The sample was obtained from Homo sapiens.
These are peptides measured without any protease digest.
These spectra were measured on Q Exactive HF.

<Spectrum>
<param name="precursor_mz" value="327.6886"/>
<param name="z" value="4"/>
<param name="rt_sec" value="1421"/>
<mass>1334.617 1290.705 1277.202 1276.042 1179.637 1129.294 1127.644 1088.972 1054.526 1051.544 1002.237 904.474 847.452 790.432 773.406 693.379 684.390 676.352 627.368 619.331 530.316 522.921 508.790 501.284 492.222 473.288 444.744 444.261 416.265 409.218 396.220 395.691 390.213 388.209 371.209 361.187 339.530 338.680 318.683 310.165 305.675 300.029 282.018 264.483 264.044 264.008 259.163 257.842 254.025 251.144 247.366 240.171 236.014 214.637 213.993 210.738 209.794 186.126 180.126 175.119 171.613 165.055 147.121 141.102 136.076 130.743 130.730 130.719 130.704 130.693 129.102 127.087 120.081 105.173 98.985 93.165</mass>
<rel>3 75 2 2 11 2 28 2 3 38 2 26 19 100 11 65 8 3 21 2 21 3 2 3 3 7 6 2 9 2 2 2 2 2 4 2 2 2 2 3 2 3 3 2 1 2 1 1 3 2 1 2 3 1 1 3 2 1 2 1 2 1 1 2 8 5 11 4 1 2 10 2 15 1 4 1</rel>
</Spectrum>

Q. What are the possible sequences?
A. KKFGGPGARARY
Chance of being right: 0.99

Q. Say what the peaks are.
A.
120.08 F immonium
129.10 b2 2+
136.08 Y immonium
240.17 b2-NH3
251.14 b5-NH3 2+
318.68 y5 2+
338.68 y6-NH3 2+
390.21 KFGG internal
409.22 y3
444.26 b4-NH3
501.28 b5-NH3
619.33 y5-NH3
676.35 y6-NH3
693.38 y6
773.41 y7-NH3
790.43 y7
847.45 y8
904.47 y9
1051.54 y10
1179.64 y11

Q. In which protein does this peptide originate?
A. Small ribosomal subunit protein uS9 (RPS16, P62249), residues 130 to 141.

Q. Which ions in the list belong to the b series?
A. b2.

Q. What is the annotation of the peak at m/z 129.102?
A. m/z 129.102 is identified as b2 2+, representing the first 2 residues (KK), charge 2+.